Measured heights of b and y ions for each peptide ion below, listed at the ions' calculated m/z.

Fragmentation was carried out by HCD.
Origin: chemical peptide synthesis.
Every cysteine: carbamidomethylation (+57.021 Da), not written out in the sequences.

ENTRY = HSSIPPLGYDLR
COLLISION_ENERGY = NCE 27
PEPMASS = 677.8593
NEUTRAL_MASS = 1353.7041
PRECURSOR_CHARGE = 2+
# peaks
    175.1190, 0.024 y1
    225.0982, 0.421 b2
    288.2030, 0.396 y2
    312.1302, 0.153 b3
    403.2299, 0.007 y3
    417.2294, 0.003 y7²⁺
    425.2143, 0.517 b4
    465.7558, 0.089 y8²⁺
    522.2671, 0.016 b5
    522.2979, 0.001 y9²⁺
    566.2933, 0.004 y4
    609.3299, 0.001 y11²⁺
    619.3198, 0.001 b6
    623.3148, 0.024 y5
    732.4039, 0.012 b7
    736.3988, 0.012 y6
    789.4254, 0.004 b8
    833.4516, 0.073 y7
    930.5043, 1.000 y8
    952.4887, 0.003 b9
    1043.5884, 0.062 y9
    1067.5156, 0.079 b10
    1130.6205, 0.211 y10
    1180.5997, 0.004 b11
    1217.6525, 0.136 y11

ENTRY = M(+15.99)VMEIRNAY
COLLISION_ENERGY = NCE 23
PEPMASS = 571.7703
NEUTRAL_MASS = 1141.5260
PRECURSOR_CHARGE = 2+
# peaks
    182.0812, 1.000 y1
    247.1111, 0.162 b2
    253.1183, 0.010 y2
    378.1516, 0.066 b3
    445.7148, 0.031 b7²⁺
    448.7184, 0.022 y7²⁺
    507.1942, 0.038 b4
    523.2623, 0.069 y4
    636.3464, 0.073 y5
    765.3890, 0.106 y6
    776.3793, 0.019 b6
    896.4294, 0.317 y7
    995.4979, 0.032 y8

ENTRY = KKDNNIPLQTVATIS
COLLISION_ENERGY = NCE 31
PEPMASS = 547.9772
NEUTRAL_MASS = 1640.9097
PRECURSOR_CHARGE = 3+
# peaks
    106.0499, 1.000 y1
    129.1022, 0.108 b2²⁺
    219.1339, 0.394 y2
    257.1972, 0.034 b2
    300.6586, 0.034 b5²⁺
    320.1816, 0.027 y3
    357.2007, 0.183 b6²⁺
    372.2242, 0.027 b3
    391.2187, 0.018 y4
    405.7271, 0.043 b7²⁺
    462.2691, 0.067 b8²⁺
    486.2671, 0.023 b4
    490.2871, 0.014 y5
    526.2984, 0.286 b9²⁺
    576.8222, 0.763 b10²⁺
    591.3348, 0.014 y6
    600.3100, 0.191 b5
    626.3564, 0.448 b11²⁺
    661.8750, 0.474 b12²⁺
    712.3988, 0.437 b13²⁺
    713.3940, 0.943 b6
    719.3934, 0.005 y7
    768.9409, 0.025 b14²⁺
    810.4468, 0.033 b7
    923.5309, 0.093 b8
    929.5302, 0.012 y9
    1051.5895, 0.098 b9
    1152.6372, 0.061 b10
    1251.7056, 0.020 b11
    1322.7427, 0.007 b12
    1423.7904, 0.009 b13

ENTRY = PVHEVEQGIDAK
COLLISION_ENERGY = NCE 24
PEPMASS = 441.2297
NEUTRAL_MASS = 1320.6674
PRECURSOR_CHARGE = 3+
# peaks
    147.1128, 0.110 y1
    167.5973, 0.007 b3²⁺
    197.1284, 0.020 b2
    218.1499, 0.787 y2
    223.6341, 0.020 y4²⁺
    232.1186, 0.116 b4²⁺
    252.1448, 0.021 y5²⁺
    281.6528, 0.300 b5²⁺
    316.1741, 0.092 y6²⁺
    333.1768, 0.297 y3
    334.1874, 0.144 b3
    346.1741, 0.676 b6²⁺
    380.6954, 0.029 y7²⁺
    410.2034, 0.406 b7²⁺
    438.7141, 0.125 b8²⁺
    446.2609, 0.129 y4
    463.2299, 0.427 b4
    503.2824, 1.000 y5
    552.7697, 0.170 b10²⁺
    562.2984, 0.326 b5
    612.8146, 0.074 y11²⁺
    631.3409, 0.327 y6
    691.3409, 0.343 b6
    760.3835, 0.196 y7
    819.3995, 0.048 b7
    876.4210, 0.095 b8
    988.4946, 0.008 y9

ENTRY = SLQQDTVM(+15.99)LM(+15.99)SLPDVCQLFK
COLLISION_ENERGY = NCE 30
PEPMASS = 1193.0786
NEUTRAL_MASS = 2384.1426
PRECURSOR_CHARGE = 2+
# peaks
    147.1128, 0.035 y1
    201.1234, 0.036 b2
    294.1812, 0.143 y2
    329.1819, 0.091 b3
    407.2653, 0.079 y3
    535.3239, 0.041 y4
    572.2675, 0.036 b5
    673.3151, 0.052 b6
    695.3545, 0.201 y5
    772.3835, 0.040 b7
    794.4229, 0.177 y6
    1006.5026, 1.000 y8
    1032.5031, 0.043 b9
    1119.5867, 0.104 y9
    1206.6188, 0.210 y10
    1353.6542, 0.043 y11
    1466.7382, 0.105 y12

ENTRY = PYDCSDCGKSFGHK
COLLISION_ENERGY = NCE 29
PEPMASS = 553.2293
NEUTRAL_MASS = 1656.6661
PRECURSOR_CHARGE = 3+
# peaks
    147.1128, 0.187 y1
    261.1234, 0.183 b2
    284.1717, 0.040 y2
    341.1932, 0.045 y3
    352.1979, 0.096 y6²⁺
    376.1503, 0.099 b3
    380.7086, 0.036 y7²⁺
    460.7240, 0.217 y8²⁺
    518.2375, 0.047 y9²⁺
    536.1810, 0.035 b4
    561.7535, 0.078 y10²⁺
    575.2936, 0.173 y5
    641.7688, 0.253 y11²⁺
    699.2823, 1.000 y12²⁺
    738.2399, 0.099 b6
    756.2875, 0.202 b13²⁺
    760.4100, 0.060 y7
    780.8139, 0.862 y13²⁺

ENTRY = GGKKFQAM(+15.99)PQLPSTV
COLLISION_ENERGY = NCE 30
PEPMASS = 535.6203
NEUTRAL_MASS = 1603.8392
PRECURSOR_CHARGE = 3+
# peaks
    118.0863, 0.336 y1
    219.1339, 0.448 y2
    306.1660, 0.029 y3
    359.2057, 0.019 b7²⁺
    371.2401, 0.033 b4
    403.2187, 0.255 y4
    432.7234, 0.131 b8²⁺
    481.2498, 0.039 b9²⁺
    545.2791, 0.535 b10²⁺
    601.8212, 1.000 b11²⁺
    644.3614, 0.017 y6
    646.3671, 0.050 b6
    650.3475, 0.082 b12²⁺
    693.8635, 0.089 b13²⁺
    717.4042, 0.045 b7
    744.3874, 0.081 b14²⁺
    864.4396, 0.154 b8
    961.4924, 0.033 b9
    1089.5510, 0.041 b10
    1202.6350, 0.064 b11

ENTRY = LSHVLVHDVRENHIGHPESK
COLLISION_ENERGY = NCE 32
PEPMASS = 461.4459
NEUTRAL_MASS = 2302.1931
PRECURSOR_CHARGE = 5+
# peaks
    147.1128, 0.236 y1
    201.1234, 0.141 b2
    230.6237, 0.966 y4²⁺
    234.1448, 0.682 y2
    299.1532, 0.031 y5²⁺
    338.1823, 0.202 b3
    363.1874, 0.153 y3
    384.2060, 0.049 y7²⁺
    437.2507, 0.373 b4
    451.2481, 0.042 b8²⁺
    460.2402, 1.000 y4
    468.2444, 0.451 y12³⁺
    506.5867, 0.141 y13³⁺
    550.3348, 0.141 b5
    552.2730, 0.340 y14³⁺
    585.2958, 0.303 y15³⁺
    622.9905, 0.136 y16³⁺
    649.4032, 0.037 b6
    654.3206, 0.407 y6
    656.0133, 0.047 y17³⁺
    700.3757, 0.084 b12²⁺
    701.8629, 0.084 y12²⁺
    759.3764, 0.199 y13²⁺
    767.4046, 0.079 y7
    768.9052, 0.039 b13²⁺
    827.9059, 0.133 y14²⁺